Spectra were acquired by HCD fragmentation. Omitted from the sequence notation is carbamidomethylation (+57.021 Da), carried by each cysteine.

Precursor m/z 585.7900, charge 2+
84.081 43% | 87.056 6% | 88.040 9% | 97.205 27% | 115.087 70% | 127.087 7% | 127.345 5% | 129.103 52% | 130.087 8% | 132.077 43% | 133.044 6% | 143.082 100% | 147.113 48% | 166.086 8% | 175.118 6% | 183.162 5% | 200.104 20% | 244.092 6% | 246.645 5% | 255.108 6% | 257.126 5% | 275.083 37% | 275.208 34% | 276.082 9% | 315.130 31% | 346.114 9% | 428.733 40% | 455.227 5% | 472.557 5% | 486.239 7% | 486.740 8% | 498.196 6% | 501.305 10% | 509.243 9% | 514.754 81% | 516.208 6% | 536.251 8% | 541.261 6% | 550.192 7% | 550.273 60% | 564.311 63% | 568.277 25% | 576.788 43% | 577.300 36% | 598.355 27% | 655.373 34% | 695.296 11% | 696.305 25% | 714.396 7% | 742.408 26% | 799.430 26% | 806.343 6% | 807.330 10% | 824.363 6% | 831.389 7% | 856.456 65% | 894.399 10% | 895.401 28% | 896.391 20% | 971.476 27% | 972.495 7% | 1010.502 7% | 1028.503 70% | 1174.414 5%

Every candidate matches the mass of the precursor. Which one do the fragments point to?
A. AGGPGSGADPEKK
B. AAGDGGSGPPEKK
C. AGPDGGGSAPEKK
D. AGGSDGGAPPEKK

Best fit: B
Counting the matched b and y ions gives 5 for A, 18 for B, 5 for C and 6 for D.

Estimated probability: 0.90
Fragment matches: {"immonium K-17": 84.081, "immonium D": 88.040, "a2": 115.087, "y1-18": 129.103, "y1-17": 130.087, "b2": 143.082, "y1": 147.113, "b3": 200.104, "int AGD": 244.092, "y2": 275.208, "b4": 315.130, "y9^2": 428.733, "y10^2": 486.239, "y10^2 iso1": 486.740, "b7-18": 498.196, "y4": 501.305, "y11^2": 514.754, "b7": 516.208, "y12-18^2": 541.261, "y12^2": 550.273, "precursor-18^2": 576.788, "y5": 598.355, "y6": 655.373, "y7": 742.408, "y8": 799.430, "y9": 856.456, "y10": 971.476, "y11-18": 1010.502, "y11": 1028.503}